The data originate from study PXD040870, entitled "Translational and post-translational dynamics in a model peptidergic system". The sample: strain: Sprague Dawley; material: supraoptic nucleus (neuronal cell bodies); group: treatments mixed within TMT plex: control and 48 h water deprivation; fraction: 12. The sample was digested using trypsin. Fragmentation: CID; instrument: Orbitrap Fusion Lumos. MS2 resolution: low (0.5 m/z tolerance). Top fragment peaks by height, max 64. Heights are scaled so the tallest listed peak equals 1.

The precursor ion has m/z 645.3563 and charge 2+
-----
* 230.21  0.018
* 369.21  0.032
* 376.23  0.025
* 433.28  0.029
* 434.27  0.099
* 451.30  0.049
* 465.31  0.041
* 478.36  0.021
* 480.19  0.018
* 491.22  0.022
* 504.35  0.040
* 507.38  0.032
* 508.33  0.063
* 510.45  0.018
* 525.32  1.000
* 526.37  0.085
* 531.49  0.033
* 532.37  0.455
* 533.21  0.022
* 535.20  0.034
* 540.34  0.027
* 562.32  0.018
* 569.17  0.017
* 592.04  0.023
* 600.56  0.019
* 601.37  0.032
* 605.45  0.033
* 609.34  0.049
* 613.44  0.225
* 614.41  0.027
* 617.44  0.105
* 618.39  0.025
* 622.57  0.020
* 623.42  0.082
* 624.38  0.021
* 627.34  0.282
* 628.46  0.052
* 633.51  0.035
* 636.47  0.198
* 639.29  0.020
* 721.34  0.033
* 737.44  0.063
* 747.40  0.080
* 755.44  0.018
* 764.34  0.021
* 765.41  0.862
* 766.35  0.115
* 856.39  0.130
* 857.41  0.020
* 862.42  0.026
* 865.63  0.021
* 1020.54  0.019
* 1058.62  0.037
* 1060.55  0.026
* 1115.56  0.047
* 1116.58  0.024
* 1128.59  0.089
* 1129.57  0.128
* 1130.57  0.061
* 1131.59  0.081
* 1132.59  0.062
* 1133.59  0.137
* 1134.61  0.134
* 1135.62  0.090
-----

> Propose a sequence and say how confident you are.
(tmtpro)-ETTEPPVGR
Posterior probability: 0.99

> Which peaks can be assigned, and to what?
{"y5": 525.32, "y8": 856.39, "b1": 434.27, "b2": 535.20, "b4": 765.41, "b5": 862.42, "b7": 1058.62, "b8": 1115.56, "y5-NH3": 508.33, "b4-H2O": 747.40, "y5 iso1": 526.37, "b4 iso1": 766.35, "y8 iso1": 857.41, "b8 iso1": 1116.58}

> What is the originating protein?
Kinesin family member 7 (Kif7, A0ABK0LGI9), residues 1295 to 1303 (other genes whose proteins hold it: 1).

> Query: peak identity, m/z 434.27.
The m/z 434.27 peak is b1, meaning the first residue (E), charge 1+.